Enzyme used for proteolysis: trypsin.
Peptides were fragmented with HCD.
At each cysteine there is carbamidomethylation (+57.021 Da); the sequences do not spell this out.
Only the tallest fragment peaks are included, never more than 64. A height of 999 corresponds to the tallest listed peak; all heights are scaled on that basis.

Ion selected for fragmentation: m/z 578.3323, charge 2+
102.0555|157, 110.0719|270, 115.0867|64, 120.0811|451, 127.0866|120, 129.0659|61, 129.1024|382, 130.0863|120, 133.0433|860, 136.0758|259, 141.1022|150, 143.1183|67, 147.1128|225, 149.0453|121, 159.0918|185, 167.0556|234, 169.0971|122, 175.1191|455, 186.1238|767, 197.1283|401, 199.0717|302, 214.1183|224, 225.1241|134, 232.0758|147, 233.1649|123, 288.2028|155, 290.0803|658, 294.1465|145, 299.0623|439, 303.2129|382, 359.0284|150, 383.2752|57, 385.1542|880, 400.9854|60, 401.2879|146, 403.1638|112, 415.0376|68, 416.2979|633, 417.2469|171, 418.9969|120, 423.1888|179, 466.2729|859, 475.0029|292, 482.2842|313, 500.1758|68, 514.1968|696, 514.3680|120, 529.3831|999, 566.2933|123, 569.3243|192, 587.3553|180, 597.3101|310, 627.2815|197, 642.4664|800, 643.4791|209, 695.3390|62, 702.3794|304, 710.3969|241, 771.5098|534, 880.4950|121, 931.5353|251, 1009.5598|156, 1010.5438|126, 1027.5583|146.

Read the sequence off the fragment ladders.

Precursor record: m/z 578.3323 | charge 2+ | neutral mass 1154.650 Da.

y series, C-terminal residue first, counted from water plus a proton (19.018):
y1 147.1128: +128.0950 = K
y2 303.2129: +156.1001 = R
y3 416.2979: +113.0850 = L/I
y4 529.3831: +113.0852 = L/I
y5 642.4664: +113.0833 = L/I
y6 771.5098: +129.0434 = E
y7 931.5353: +160.0255 = C(+57.02)
Interval from the last y ion to the full peptide (MH+): 224.12 = an unread stretch

With a proton (1.007) as the starting point, the b ladder from the N-terminus reads:
b 225.1241: +224.1168 = an unread stretch
b 385.1542: +160.0301 = C(+57.02)
b 514.1968: +129.0426 = E
b 627.2815: +113.0847 = L/I
b 1009.5598: +382.2783 = an unread stretch
Difference between MH+ less water and the last b ion: 128.09 = K

The steps fix [224.1168]CELLLRK, where a mass stands for residues that they leave open. Leu and Ile weigh the same, so both are written L.

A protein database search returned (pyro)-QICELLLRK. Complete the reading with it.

The gap of 224.1168 is (pyro)-QI, calculated 224.116.
Its calculated mass is 1154.648 Da, and the precursor gives 1154.650.

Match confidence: very strong
Labelled peaks: {"Imm-E": 102.0555, "y(1)-18": 129.1024, "y(1)-17": 130.0863, "Imm-C(cam)": 133.0433, "y(1)": 147.1128, "a(2)": 197.1283, "b(2)": 225.1241, "internal CE": 290.0803, "y(2)": 303.2129, "internal LLR": 383.2752, "b(3)": 385.1542, "internal ICE": 403.1638, "y(3)": 416.2979, "y(7)^2+": 466.2729, "b(4)": 514.1968, "y(4)": 529.3831, "precursor-18^2+": 569.3243, "b(5)": 627.2815, "y(5)": 642.4664, "y(6)": 771.5098, "y(7)": 931.5353, "b(8)": 1009.5598}